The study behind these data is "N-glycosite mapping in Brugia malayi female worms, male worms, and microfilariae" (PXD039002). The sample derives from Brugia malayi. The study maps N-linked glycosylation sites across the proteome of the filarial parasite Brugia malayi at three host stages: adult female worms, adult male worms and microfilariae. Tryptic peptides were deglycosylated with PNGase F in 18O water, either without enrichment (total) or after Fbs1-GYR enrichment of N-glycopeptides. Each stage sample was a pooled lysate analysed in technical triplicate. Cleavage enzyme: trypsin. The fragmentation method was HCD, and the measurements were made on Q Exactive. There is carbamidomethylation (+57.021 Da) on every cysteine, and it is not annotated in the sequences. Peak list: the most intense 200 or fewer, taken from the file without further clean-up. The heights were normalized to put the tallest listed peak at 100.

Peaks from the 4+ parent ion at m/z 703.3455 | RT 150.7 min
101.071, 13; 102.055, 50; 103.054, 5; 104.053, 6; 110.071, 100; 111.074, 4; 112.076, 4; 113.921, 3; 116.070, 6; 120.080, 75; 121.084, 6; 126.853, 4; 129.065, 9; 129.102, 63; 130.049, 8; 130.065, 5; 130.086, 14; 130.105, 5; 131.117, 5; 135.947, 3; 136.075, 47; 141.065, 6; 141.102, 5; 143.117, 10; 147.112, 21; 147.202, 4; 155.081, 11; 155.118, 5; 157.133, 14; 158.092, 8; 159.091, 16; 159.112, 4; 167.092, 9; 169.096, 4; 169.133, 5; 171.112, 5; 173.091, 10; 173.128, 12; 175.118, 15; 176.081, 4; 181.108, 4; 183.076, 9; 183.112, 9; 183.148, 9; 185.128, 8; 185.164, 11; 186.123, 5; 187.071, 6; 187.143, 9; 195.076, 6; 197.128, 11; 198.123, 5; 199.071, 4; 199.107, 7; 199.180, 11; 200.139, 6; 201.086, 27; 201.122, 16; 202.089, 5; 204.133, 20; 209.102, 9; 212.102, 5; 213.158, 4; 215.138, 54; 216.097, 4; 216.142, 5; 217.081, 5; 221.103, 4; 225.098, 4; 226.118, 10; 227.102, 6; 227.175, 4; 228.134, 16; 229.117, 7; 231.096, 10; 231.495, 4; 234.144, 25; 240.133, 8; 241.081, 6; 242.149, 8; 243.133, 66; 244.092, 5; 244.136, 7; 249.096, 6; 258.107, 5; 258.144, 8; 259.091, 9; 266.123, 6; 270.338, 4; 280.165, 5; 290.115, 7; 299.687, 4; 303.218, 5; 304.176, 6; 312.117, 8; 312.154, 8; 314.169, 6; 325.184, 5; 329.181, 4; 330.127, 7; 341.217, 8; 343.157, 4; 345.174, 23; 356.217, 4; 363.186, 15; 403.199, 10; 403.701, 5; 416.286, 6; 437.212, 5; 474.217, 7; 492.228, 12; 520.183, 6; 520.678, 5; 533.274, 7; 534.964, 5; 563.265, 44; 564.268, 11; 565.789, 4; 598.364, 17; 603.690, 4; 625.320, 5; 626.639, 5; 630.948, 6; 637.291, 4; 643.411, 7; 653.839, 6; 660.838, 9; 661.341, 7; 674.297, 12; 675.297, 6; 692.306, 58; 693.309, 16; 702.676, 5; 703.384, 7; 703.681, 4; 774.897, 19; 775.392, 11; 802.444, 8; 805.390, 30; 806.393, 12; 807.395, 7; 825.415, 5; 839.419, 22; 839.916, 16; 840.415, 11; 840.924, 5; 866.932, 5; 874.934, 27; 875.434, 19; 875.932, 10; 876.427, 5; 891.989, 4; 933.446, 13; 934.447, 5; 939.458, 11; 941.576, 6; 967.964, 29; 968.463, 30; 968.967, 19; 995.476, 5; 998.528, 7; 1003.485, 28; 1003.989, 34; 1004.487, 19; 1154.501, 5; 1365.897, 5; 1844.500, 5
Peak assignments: 147.11 [y1], 234.14 [y2], 363.19 [y3], 492.23 [y4], 563.27 [y5], 692.31 [y6], 805.39 [y7], 403.20 [y7++], 933.45 [y9], 243.13 [b2], 356.22 [b3], 625.32 [b10++], 660.84 [b11++], 774.90 [b13++], 839.42 [b14++], 874.93 [b15++], 939.46 [b16++], 626.64 [b16+++], 967.96 [b17++], 1003.49 [b18++], 129.10 [y1-H2O], 130.09 [y1-NH3], 345.17 [y3-H2O], 173.09 [y3-H2O++], 474.22 [y4-H2O], 674.30 [y6-H2O], 215.14 [a2], 129.07 [internal-GA], 157.13 [internal-AL-CO], 181.11 [internal-HA-CO], 183.08 [internal-EA-H2O], 185.13 [internal-AL], 187.07 [internal-EG], 199.07 [internal-ES-H2O], 201.09 [internal-EA], 201.12 [internal-LD-CO], 209.10 [internal-HA], 217.08 [internal-ES], 229.12 [internal-LD], 231.10 [internal-EE-CO], 240.13 [internal-EK-H2O], 241.08 [internal-EE-H2O], 242.15 [internal-LQ], 258.11 [internal-AEG], 258.14 [internal-EK], 259.09 [internal-EE], 266.12 [internal-QH], 312.12 [internal-EAE-H2O], 314.17 [internal-ALE], 330.13 [internal-EAE], 437.21 [internal-HALD], 101.07 [Imm-Q], 102.06 [Imm-E], 110.07 [Imm-H], 111.07 [Imm-H isotope], 202.09 [internal-EA isotope], 216.14 [a2 isotope], 244.14 [b2 isotope], 403.70 [y7++ isotope], 564.27 [y5 isotope], 661.34 [b11++ isotope], 675.30 [y6-H2O isotope], 693.31 [y6 isotope], 775.39 [b13++ isotope], 806.39 [y7 isotope], 807.40 [y7 2nd isotope], 839.92 [b14++ isotope], 840.42 [b14++ 2nd isotope], 840.92 [b14++ 3rd isotope], 875.43 [b15++ isotope], 875.93 [b15++ 2nd isotope], 876.43 [b15++ 3rd isotope], 934.45 [y9 isotope], 968.46 [b17++ isotope], 968.97 [b17++ 2nd isotope], 1003.99 [b18++ isotope], 1004.49 [b18++ 2nd isotope]
Peptide call: LEIEKEELQHALDEAEGALEAEESK
Posterior probability: 0.99
Mass error: +0.8 ppm
Explained intensity: 65%
Observed mass: 2809.353 Da
Order taken from the database: L1-E2, E4-H10, L12-D13